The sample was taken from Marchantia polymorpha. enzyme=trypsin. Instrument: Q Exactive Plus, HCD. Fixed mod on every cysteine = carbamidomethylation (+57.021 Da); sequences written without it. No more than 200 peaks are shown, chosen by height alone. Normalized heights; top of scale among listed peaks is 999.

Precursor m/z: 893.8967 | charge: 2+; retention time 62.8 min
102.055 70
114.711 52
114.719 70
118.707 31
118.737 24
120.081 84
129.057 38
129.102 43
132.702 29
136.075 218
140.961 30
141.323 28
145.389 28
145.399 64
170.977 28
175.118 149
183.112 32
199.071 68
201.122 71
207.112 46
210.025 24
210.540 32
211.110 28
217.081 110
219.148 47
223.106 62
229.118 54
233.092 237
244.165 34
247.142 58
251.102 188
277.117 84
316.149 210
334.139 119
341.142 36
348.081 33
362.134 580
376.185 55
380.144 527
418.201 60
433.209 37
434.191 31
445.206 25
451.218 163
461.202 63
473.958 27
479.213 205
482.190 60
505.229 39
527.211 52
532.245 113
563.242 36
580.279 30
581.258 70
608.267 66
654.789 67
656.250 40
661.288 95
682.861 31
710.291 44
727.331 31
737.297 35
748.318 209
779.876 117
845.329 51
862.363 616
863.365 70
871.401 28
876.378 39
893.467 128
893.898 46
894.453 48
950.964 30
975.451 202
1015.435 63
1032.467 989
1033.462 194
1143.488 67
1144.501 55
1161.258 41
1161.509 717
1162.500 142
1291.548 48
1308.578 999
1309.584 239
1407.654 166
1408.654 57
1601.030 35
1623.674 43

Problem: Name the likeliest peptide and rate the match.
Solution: YSEVFEGINSENNER
How sure: high

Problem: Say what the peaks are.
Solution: 175.118 (y_1) | 418.201 (y_3) | 532.245 (y_4) | 661.288 (y_5) | 748.318 (y_6) | 862.363 (y_7) | 975.451 (y_8) | 1032.467 (y_9) | 1161.509 (y_10) | 581.258 (y_10^2) | 1308.578 (y_11) | 654.789 (y_11^2) | 1407.654 (y_12) | 251.102 (b_2) | 380.144 (b_3) | 479.213 (b_4) | 845.329 (y_7-17) | 1015.435 (y_9-17) | 1291.548 (y_11-17) | 233.092 (b_2-18) | 362.134 (b_3-18) | 461.202 (b_4-18) | 608.267 (b_5-18) | 223.106 (a_2) | 451.218 (a_4) | 893.898 (prec^2) | 199.071 (SE-18 internal) | 201.122 (EV-28 internal) | 217.081 (SE internal) | 219.148 (VF-28 internal) | 229.118 (EV internal) | 247.142 (VF internal) | 277.117 (FE internal) | 316.149 (SEV internal) | 334.139 (FEG internal) | 376.185 (EVF internal) | 433.209 (VFEG internal) | 505.229 (EVFE internal) | 102.055 (immonium E) | 120.081 (immonium F) | 136.075 (immonium Y) | 863.365 (y_7 M+1) | 1033.462 (y_9 M+1) | 1309.584 (y_11 M+1) | 1408.654 (y_12 M+1)

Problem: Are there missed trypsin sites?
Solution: None present.